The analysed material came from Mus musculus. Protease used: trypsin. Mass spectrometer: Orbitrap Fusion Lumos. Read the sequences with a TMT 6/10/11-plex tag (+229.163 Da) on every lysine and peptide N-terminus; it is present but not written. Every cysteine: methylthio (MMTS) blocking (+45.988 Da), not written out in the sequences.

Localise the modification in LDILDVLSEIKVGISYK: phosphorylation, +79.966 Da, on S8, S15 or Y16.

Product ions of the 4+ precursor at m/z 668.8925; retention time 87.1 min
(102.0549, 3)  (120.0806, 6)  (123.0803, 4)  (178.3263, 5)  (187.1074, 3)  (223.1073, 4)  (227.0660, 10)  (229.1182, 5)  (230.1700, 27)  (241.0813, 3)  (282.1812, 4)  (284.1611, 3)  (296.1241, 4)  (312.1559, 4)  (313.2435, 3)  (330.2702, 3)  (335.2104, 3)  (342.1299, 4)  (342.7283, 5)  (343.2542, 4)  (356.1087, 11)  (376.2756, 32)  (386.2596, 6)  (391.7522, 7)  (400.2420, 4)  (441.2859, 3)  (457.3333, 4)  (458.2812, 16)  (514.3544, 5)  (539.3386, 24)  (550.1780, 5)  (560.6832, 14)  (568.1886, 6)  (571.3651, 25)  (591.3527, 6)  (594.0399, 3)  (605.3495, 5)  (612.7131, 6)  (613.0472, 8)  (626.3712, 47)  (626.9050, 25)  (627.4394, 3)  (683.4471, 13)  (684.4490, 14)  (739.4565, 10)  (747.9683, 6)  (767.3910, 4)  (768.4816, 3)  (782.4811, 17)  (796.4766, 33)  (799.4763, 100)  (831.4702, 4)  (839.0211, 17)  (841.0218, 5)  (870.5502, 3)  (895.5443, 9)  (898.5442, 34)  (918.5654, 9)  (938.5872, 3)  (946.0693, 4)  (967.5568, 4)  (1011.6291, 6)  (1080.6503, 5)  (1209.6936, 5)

The position is S8, as in LDILDVLS(+79.97)EIKVGISYK. For y3 at 626.3712, y7(2+) at 626.9050 and y5 at 796.4766, S8 gives a match and placement on S15 gives none. Take y3 at 626.3712, y7(2+) at 626.9050 and y5 at 796.4766: this evidence fits S8 and not Y16.

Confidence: 99%
Identified fragments:
m/z 102.05: imm(E)
m/z 229.12: int DI
m/z 230.17: cleaved tag
m/z 343.25: b1
m/z 376.28: y1
m/z 457.33: int KV
m/z 458.28: b2
m/z 514.35: int KVG
m/z 539.34: y2
m/z 571.37: b3
m/z 626.37: y3
m/z 626.91: y7(2+)
m/z 627.44: int IKVG
m/z 683.45: y8(2+)
m/z 684.45: b4
m/z 739.46: y4
m/z 747.97: y9(2+)
m/z 767.39: int S(+79.97)EIK
m/z 782.48: y10-98(2+)
m/z 796.48: y5
m/z 799.48: b5
m/z 831.47: y10(2+)
m/z 839.02: y11-98(2+)
m/z 870.55: a6
m/z 895.54: y6
m/z 898.54: b6
m/z 918.57: b13-98(2+)
m/z 946.07: y13-98(2+)
m/z 967.56: b13(2+)
m/z 1011.63: b7
m/z 1080.65: b8-98
m/z 1209.69: b9-98